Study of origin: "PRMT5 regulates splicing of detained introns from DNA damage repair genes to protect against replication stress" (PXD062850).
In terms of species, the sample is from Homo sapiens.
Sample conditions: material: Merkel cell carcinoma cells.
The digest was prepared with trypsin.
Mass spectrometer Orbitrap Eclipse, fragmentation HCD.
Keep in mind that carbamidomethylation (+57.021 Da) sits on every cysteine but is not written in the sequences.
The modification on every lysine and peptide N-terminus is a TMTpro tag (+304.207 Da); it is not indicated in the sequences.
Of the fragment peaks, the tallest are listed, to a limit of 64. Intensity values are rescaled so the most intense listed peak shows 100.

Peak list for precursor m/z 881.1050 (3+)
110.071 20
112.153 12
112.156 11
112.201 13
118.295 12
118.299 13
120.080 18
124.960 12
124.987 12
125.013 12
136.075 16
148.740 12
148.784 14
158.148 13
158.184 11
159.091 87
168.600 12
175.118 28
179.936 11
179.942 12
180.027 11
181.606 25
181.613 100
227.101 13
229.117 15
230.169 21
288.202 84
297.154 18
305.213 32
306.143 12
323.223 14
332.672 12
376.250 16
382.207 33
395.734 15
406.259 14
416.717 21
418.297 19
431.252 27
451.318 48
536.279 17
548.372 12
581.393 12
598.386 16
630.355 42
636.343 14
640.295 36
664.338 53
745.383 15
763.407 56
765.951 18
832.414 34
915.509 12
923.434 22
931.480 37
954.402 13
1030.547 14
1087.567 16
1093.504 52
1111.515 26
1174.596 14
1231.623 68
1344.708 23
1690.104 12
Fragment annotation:
y1	175.118
y2	288.202
y5	630.355
y6	745.383
y7	832.414
y8	931.480
y9	1030.547
y10	1087.567
y11	1174.596
y12	1231.623
y13	1344.708
b1	376.250
b2	536.279
b3	664.338
b4	763.407
b5	923.434
b7	1111.515
b7-H2O	1093.504
a3	636.343
int(DL)	229.117
immonium W	159.091
intact tag	305.213
Best match: ACQVCSTWIGSGVVSDLNDLR (prob. 99%)
Modifications: only the fixed ones | Monoisotopic mass: 2640.2961 Da | Precursor error: -1.1 ppm | Matched intensity: 50% | Backbone bonds with an ion: 17 of 20 | Protein match: HEAT repeat-containing protein 5B (HEATR5B, Q9P2D3) | Measured neutral mass: 2640.293 Da | Residues whose order the peaks leave open: S6-T7, L17-D19